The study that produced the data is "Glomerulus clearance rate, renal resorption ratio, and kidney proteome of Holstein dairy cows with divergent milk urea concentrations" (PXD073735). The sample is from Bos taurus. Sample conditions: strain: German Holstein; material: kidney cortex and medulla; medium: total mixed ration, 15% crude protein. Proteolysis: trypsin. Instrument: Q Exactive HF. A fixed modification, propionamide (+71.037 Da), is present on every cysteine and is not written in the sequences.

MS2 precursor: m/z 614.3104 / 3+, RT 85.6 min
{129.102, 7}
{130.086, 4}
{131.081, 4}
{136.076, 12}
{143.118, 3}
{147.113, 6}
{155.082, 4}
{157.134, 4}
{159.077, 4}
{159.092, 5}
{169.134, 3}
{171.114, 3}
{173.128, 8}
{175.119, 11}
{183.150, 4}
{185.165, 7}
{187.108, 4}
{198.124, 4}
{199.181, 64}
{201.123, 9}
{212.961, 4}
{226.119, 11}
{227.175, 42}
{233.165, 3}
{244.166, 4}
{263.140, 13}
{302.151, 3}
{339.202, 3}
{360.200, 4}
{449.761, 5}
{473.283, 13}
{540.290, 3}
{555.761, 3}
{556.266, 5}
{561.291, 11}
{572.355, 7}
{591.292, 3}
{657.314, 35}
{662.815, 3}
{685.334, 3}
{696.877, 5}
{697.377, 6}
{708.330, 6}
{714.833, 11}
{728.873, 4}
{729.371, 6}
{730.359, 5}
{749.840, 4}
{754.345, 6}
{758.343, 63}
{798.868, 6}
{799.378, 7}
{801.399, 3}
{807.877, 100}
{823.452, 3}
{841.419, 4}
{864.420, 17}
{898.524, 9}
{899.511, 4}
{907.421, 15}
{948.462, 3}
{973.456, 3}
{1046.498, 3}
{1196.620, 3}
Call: LLVSDSYRPGWMNFR
Match confidence: 99%
Molecular formula: C84H125N23O22S; Monoisotopic mass: 1839.9090 Da; Share of listed intensity explained: 61%; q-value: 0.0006; Organism: Bos taurus; Neutral mass: 1839.909 Da; Order taken from the database: S6-R8, P9-F14
Ions assigned: 136.08 = imm Y | 155.08 = internal PG | 159.09 = imm W | 175.12 = y1 | 187.11 = internal VS | 199.18 = a2 | 227.18 = b2 | 657.31 = y10^2 | 714.83 = y11^2 | 758.34 = y12^2 | 798.87 = y13-H2O^2 | 807.88 = y13^2 | 864.42 = y14^2 | 907.42 = y7 | 1046.50 = y8-NH3
Probable second peptide in the scan: ASPQLM(+15.99)EIMNHVLGQR/3 at m/z 613.98, with 159.08 = b2 | 360.20 = y3 | 473.28 = y4 | 572.36 = y5 | 823.45 = y7 | 1196.62 = y10